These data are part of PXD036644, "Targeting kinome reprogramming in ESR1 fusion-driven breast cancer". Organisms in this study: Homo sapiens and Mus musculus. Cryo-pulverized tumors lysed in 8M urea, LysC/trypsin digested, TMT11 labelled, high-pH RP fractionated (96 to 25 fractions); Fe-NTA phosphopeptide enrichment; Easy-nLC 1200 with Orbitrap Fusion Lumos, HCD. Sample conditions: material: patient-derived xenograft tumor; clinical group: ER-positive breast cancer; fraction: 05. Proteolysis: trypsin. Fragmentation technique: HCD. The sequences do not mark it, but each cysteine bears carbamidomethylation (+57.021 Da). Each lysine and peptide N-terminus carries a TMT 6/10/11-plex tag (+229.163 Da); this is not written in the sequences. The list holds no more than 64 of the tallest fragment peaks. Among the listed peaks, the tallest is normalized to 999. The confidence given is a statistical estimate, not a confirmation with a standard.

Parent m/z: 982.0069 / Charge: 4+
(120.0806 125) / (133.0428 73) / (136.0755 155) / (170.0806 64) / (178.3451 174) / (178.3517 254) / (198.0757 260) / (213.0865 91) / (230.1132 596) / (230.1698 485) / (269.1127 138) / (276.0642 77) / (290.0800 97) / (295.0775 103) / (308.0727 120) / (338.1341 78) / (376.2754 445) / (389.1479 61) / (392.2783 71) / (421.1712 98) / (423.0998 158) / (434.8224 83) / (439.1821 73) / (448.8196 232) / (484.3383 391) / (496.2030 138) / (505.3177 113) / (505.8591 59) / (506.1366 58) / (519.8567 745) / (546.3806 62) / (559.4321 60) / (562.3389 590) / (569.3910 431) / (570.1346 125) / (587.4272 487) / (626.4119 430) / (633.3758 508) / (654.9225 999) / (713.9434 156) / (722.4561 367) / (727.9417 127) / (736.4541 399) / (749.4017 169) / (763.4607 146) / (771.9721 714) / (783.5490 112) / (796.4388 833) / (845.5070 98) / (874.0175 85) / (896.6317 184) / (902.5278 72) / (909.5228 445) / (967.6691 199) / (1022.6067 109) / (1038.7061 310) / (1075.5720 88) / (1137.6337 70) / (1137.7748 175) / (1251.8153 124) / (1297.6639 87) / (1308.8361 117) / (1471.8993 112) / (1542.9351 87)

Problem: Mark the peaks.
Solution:
ion	m/z
y1+ +K	376.2754
y2+ +E	505.3177
y3+ +G	562.3389
y4+ +A	633.3758
y5+ +Y	796.4388
y6+ +I	909.5228
y7+ +I	1022.6067
y8+ +D	1137.6337
y9+ +C	1297.6639
b1+ +K	587.4272
b3+ +PV	783.5490
b3++	392.2783
b4+ +I	896.6317
b4++	448.8196
b5+ +A	967.6691
b5++	484.3383
b6+ +A	1038.7061
b6++	519.8567
b7+ +V	1137.7748
b7++	569.3910
b8+ +N	1251.8153
b8++	626.4119
b9+ +G	1308.8361
b9++	654.9225
b10+ +Y	1471.8993
b10++	736.4541
b11+ +A	1542.9351
b11++	771.9721
b12++ +F	845.5070
b13++ +G	874.0175
b14++ +G	902.5278
b17++ +GCE	1075.5720
b10-NH3++	727.9417
b11-NH3++	763.4607
a1+	559.4321
int CD	276.0642
int CE	290.0800
int M[+15.9949]M[+15.9949]	295.0775
int M[+15.9949]C	308.0727
int CDI	389.1479
int YAGE	421.1712
int M[+15.9949]CD	423.0998
int M[+15.9949]M[+15.9949]CD	570.1346
immonium F	120.0806
immonium C(cam)	133.0428
immonium Y	136.0755
whole tag	230.1698

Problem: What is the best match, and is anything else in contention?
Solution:
1. KPVIAAVNGYAFGGGCELAM[+15.9949]M[+15.9949]CDIIYAGEK: 0.99

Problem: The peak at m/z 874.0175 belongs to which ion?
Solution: m/z 874.0175 is assigned as b13++, that is, the first 13 residues (KPVIAAVNGYAFG), charge 2+.